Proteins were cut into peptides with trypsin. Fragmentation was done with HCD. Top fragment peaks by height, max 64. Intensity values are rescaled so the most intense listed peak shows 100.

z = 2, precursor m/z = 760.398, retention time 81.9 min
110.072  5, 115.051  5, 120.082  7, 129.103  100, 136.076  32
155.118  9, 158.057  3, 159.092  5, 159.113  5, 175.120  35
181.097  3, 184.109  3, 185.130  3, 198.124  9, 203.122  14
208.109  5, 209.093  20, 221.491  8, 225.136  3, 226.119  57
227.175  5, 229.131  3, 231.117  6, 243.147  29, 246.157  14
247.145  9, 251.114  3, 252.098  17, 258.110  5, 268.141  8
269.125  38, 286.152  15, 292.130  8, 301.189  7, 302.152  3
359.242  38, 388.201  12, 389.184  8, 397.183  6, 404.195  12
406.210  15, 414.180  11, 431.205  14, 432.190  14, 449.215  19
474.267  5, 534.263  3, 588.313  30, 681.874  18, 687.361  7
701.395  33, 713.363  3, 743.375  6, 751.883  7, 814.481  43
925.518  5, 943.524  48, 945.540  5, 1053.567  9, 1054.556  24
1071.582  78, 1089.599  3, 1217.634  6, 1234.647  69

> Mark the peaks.
y1 +R at 175.120, y2 +A at 246.157, y3 +I at 359.242, y4 +D at 474.267, y5 +N at 588.313, y6 +I at 701.395, y7 +L at 814.481, y8 +E at 943.524, y9 +Q at 1071.582, y10 +Y at 1234.647, y11++ +K at 681.874, b1 +(carb)-N at 158.057, b2 +K at 286.152, b3 +Y at 449.215, y2-NH3 at 229.131, y8-H2O at 925.518, y9-H2O at 1053.567, y9-NH3 at 1054.556, b2-H2O at 268.141, b2-NH3 at 269.125, b3-H2O at 431.205, b3-NH3 at 432.190, precursor-NH3++ at 751.883, int(IA) at 185.130, int(LI) at 227.175, int(QE) at 258.110, int(YQ) at 292.130, imm(Y) at 136.076

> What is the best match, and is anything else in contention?
(carb)-NKYQELINDIAR (confident, 99%)

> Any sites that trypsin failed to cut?
1 left uncut: after K2.

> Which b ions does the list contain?
b1, b2 and b3.